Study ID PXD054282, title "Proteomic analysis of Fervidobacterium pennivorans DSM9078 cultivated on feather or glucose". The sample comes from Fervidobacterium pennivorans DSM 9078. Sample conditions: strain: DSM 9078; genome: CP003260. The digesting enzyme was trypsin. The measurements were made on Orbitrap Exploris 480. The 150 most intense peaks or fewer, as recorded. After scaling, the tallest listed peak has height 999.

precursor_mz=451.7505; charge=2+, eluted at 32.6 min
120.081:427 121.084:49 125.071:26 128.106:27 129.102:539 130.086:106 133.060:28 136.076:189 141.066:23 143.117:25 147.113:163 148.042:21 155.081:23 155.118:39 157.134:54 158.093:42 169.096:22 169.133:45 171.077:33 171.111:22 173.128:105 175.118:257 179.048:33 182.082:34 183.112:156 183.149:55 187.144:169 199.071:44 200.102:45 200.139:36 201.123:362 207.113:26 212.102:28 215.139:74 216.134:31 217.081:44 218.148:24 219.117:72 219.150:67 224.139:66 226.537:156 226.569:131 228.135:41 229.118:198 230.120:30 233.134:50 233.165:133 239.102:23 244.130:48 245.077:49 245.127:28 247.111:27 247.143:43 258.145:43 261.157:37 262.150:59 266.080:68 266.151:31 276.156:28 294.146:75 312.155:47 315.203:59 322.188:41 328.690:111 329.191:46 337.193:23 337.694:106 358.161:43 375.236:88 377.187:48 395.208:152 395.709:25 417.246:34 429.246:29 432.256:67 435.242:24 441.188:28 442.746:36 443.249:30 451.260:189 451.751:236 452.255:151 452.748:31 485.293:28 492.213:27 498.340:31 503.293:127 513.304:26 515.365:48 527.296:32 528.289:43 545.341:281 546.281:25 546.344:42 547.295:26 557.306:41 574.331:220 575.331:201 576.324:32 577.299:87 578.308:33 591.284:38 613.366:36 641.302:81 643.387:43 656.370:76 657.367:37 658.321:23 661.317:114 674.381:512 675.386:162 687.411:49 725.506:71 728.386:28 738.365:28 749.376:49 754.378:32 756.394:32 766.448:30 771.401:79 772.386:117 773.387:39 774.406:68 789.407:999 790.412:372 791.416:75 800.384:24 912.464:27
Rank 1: LDELREK (0.99)
Modifications: none
Chemical formula: C38H67N11O14
Calculated monoisotopic mass: 901.4869 Da
Error: -0.5 ppm
Bond coverage: 6 of 6
From protein: Metal-dependent hydrolase related to alanyl-tRNA synthetase HxxxH domain protein (Ferpe_0979, H9UC46)
Residues: 261-267
Protein's organism: Fervidobacterium pennivorans
Peptide ends: one end was not made by the enzyme
Residues whose order the peaks leave open: none
Labelled peaks:
- y1, 147.113
- y2, 276.156
- y3, 432.256
- y4, 545.341
- y5, 674.381
- y5^2, 337.694
- y6, 789.407
- y6^2, 395.208
- b2, 229.118
- b3, 358.161
- b6, 756.394
- y1-H2O, 129.102
- y1-NH3, 130.086
- y2-H2O, 258.145
- y5-H2O, 656.370
- y5-H2O^2, 328.690
- y6-H2O, 771.401
- y6-NH3, 772.386
- a2, 201.123
- precursor-H2O^2, 442.746
- precursor^2, 451.751
- b2+i, 230.120
- y5-H2O^2+i, 329.191
- y6^2+i, 395.709
- precursor-H2O^2+i, 443.249
- precursor^2+i, 452.255
- y4+i, 546.344
- y5+i, 675.386
- y6-NH3+i, 773.387
- y6+i, 790.412
- y6+2i, 791.416